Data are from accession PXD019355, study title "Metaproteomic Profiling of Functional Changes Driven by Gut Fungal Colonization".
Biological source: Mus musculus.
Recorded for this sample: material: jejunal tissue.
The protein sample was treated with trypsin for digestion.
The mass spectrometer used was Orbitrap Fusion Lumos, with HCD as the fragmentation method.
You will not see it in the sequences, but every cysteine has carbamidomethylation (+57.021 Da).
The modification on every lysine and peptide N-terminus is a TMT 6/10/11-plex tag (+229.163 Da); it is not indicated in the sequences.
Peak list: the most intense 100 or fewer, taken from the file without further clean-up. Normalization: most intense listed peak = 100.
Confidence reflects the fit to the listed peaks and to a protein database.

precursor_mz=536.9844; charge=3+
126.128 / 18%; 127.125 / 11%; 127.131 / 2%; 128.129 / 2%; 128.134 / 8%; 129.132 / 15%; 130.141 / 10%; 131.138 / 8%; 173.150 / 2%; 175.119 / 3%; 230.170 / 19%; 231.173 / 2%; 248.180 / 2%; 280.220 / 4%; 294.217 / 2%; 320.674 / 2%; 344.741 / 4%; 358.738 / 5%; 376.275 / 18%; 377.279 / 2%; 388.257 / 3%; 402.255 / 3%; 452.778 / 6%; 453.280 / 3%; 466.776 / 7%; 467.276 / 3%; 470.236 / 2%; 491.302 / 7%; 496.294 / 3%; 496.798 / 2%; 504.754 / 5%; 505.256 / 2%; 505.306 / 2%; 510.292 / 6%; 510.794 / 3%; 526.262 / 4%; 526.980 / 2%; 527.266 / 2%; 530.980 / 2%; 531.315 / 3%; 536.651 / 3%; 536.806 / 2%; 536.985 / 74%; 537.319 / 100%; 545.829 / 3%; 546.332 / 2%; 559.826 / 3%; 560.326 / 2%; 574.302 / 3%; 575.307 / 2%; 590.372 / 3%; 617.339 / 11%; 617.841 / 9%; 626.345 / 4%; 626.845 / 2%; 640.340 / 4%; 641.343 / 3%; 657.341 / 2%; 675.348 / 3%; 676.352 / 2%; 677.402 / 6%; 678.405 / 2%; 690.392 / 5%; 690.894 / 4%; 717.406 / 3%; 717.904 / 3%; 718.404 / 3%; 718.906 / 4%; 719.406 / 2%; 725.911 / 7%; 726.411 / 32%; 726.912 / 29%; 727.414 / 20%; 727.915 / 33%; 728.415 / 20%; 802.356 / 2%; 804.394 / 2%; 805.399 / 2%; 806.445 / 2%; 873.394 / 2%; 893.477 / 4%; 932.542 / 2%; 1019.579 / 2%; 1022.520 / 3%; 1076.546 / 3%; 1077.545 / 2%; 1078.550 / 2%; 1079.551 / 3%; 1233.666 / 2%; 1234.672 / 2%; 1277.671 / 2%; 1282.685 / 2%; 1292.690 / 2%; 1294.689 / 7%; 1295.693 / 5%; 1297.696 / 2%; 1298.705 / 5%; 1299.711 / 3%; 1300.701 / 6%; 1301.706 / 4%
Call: KESESVDK
ID confidence: very strong
PTMs: only the fixed ones | Theoretical neutral mass: 1607.9339 Da | Explained intensity: 56% | Bonds covered: 7 of 7 | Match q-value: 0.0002 | Neutral mass: 1607.931 Da
Labelled peaks:
ion	m/z
precursor 3+ isotope	537.32
precursor 3+	536.99
cleaved tag	230.17
reporter ion	126.13
y1	376.28
reporter ion	129.13
reporter ion	127.13
b7 2+	617.34
reporter ion	130.14
b7 2+ isotope	617.84
reporter ion	128.13
reporter ion	131.14
y2	491.30
b4 2+	466.78
b5 2+	510.29
y4	677.40
b2 2+	358.74
y6	893.48
y3	590.37
precursor-H2O 3+ isotope	531.32
b3 2+	402.26
y7	1022.52
b4 2+ isotope	467.28
b5 2+ isotope	510.79
b6 2+	559.83
b5	1019.58
y1 isotope	377.28
precursor-H2O 3+	530.98
reporter ion	127.13
y5	806.45
y4 isotope	678.41
b7	1233.67
cleaved tag isotope	231.17
b6 2+ isotope	560.33
reporter ion	128.13
b4	932.54
b7 isotope	1234.67
b1 2+	294.22